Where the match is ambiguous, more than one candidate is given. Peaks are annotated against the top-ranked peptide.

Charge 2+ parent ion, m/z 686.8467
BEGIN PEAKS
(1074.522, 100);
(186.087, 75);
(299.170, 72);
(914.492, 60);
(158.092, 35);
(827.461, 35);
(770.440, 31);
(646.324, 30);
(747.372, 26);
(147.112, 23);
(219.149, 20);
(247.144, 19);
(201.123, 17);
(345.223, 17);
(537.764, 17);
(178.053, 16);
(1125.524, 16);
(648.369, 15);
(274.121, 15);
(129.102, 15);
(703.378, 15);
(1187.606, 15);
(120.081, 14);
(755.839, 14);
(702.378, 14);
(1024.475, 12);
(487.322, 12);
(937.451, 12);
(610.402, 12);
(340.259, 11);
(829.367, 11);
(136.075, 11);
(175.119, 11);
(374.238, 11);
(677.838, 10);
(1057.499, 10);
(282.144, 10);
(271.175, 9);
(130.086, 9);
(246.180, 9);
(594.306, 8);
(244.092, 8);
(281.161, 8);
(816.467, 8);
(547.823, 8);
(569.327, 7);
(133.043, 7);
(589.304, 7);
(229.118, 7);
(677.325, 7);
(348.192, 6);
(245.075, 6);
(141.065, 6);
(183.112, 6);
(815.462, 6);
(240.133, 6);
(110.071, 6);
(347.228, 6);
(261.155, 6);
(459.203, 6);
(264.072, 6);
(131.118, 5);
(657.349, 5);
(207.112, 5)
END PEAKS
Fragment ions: 129.10 (y1-H2O+) | 130.09 (y1-NH3+) | 133.04 (immonium C(cam)) | 147.11 (y1+) | 158.09 (a2+) | 186.09 (b2+) | 246.18 (y2+) | 271.18 (a3+) | 274.12 (internal IC(+57.02)) | 281.16 (b3-H2O+) | 282.14 (b3-NH3+) | 299.17 (b3+) | 374.24 (y3+) | 459.20 (b4+) | 487.32 (y4+) | 537.76 (y10++) | 594.31 (y11++) | 677.84 (p-H2O++) | 770.44 (y7+) | 827.46 (y8+) | 914.49 (y9+) | 1057.50 (y10-NH3+) | 1074.52 (y10+) | 1187.61 (y11+)
Match: NAIC(+57.02)SGPGELQVK [confident]
Chemical formula: C57H97N17O20S; Calculated monoisotopic mass: 1371.6816 Da; From protein: Microtubule cross-linking factor 1 (MTCL1, Q9Y4B5); Position in protein: 1612-1624; Taxon: Homo sapiens; Neutral mass: 1371.679 Da; Residues whose order the peaks leave open: N1-A2, P7-E9

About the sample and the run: The biological material was derived from Homo sapiens. Recorded for this sample: material: cell line; strain: 59M. Proteins were proteolysed with trypsin. The spectra were recorded with HCD fragmentation.